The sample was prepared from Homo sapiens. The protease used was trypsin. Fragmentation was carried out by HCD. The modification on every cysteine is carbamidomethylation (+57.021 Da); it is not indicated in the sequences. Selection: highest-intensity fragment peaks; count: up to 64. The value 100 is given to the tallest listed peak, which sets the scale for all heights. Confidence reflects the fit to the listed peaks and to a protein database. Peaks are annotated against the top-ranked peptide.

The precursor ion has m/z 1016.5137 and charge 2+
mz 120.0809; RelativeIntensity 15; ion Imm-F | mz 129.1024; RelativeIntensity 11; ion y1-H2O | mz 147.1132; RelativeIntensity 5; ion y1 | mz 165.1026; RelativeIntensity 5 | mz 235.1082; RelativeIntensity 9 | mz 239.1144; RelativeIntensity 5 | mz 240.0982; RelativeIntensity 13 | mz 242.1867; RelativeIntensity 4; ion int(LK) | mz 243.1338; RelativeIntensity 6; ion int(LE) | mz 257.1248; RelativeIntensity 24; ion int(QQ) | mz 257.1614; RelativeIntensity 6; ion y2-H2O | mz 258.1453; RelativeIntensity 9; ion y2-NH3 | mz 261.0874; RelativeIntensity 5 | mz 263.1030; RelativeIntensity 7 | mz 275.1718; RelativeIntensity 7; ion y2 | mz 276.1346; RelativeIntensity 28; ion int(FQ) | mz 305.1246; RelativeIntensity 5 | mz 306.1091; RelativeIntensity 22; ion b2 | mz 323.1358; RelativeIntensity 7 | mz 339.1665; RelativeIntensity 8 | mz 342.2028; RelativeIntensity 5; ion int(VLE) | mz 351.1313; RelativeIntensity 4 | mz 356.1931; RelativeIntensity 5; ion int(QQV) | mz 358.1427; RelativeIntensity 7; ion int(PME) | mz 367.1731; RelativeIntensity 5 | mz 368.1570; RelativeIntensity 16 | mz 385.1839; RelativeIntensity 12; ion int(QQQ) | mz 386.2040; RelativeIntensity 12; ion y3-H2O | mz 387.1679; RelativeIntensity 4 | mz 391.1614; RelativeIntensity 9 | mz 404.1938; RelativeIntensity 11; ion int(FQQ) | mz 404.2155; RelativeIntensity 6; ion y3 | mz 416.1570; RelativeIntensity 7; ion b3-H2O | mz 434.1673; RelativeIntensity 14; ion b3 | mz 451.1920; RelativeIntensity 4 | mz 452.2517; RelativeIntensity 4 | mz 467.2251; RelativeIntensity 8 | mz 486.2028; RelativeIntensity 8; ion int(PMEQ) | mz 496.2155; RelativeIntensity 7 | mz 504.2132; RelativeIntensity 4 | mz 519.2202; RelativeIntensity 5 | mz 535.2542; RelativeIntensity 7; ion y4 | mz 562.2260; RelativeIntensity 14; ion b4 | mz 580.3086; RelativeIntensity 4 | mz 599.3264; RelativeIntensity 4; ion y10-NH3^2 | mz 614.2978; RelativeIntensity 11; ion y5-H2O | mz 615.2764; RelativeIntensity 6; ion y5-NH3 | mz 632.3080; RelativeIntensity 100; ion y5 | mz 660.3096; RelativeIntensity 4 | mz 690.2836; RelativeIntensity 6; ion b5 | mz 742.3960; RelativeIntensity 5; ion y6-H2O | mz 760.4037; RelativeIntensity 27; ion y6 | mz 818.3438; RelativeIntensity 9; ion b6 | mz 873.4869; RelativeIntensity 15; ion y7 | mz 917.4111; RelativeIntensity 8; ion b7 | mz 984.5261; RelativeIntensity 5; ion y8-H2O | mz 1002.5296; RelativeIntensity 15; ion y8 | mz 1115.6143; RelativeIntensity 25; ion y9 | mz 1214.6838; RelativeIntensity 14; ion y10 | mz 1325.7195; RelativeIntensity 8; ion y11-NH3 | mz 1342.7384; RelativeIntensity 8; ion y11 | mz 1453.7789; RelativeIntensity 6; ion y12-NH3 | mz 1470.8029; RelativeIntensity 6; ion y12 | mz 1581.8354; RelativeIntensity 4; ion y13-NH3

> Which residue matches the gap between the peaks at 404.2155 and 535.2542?
With a residue mass of 131.0405, methionine (M) matches the gap of 131.0387.

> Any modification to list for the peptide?
Yep: carbamylation on the N-terminus.

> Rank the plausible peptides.
1) [Carbamyl]-DFQQQQVLELKPMEQK [secure, 99%]

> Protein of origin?
Nesprin-2 (SYNE2, Q8WXH0), residues 4381 to 4396.

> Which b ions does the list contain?
b2, b3, b4, b5, b6 and b7.